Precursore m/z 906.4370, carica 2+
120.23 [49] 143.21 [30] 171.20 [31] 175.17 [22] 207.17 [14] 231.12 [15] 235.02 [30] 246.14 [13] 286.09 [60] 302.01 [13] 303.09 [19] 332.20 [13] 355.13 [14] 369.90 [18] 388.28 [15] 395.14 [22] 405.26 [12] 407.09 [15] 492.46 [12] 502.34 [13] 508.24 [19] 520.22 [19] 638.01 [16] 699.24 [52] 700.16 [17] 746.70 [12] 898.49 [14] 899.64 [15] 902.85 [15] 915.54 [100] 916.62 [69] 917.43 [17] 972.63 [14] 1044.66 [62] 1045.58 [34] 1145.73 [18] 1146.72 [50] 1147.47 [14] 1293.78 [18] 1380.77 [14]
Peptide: GIDFSFTEPYFLGYR
Estimated probability: 99%
Modified residues: none
Order not fixed by the main ion series: G1-I2, F4-S5, P9-F11, G13-Y14
Peak annotations: immonium F = 120.23, a(2) = 143.21, b(2) = 171.20, y(1) = 175.17, b(3) = 286.09, y(3) = 395.14, a(4) = 405.26, a(5) = 492.46, b(5)-H2O = 502.34, y(4) = 508.24, b(5) = 520.22, y(10)-H2O²⁺ = 638.01, y(7) = 915.54, y(7) iso1 = 916.62, y(8) = 1044.66, y(8) iso1 = 1045.58, y(9) = 1145.73

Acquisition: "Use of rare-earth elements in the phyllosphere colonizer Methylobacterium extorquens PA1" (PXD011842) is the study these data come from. Sample organism: Methylorubrum extorquens PA1. Conditions of this sample: strain: PA1; material: bacterial cells. Cleavage enzyme: trypsin. Spectra from Orbitrap Fusion, fragmentation method HCD. Fragment tolerance: 0.5 m/z.